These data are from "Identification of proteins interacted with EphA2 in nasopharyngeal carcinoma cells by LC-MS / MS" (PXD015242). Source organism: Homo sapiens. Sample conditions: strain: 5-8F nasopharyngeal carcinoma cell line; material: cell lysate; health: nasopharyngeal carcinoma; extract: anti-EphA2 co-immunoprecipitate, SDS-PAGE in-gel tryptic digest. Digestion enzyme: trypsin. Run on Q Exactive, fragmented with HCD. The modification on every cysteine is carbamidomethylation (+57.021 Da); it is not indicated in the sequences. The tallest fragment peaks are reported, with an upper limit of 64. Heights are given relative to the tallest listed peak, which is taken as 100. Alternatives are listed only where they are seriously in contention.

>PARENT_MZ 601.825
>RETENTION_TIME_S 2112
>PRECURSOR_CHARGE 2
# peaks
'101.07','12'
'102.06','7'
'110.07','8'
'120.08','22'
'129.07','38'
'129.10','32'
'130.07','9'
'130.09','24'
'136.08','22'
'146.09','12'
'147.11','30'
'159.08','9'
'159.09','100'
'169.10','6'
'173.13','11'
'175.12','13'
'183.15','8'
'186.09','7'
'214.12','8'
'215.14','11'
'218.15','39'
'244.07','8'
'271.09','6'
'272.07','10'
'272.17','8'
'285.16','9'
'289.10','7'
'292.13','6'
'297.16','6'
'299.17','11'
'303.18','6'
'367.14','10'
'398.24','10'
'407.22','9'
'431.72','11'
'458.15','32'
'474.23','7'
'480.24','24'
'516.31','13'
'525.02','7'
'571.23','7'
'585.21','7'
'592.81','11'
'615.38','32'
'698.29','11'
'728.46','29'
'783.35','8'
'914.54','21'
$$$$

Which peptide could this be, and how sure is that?
QCWLVNALAK
Match confidence: firm, 99%

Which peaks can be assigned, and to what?
ion	m/z
y1 +K	147.11
y2 +A	218.15
y5 +NAL	516.31
y6 +V	615.38
y7 +L	728.46
b2 +QC	289.10
y1-H2O	129.10
y1-NH3	130.09
b2-H2O	271.09
b2-NH3	272.07
b3-NH3	458.15
b4-NH3	571.23
b6-H2O	783.35
a1	101.07
precursor-H2O++	592.81
internal NA	186.09
internal VN	214.12
internal VNA	285.16
internal NAL	299.17
internal LVNA	398.24
immonium W	159.09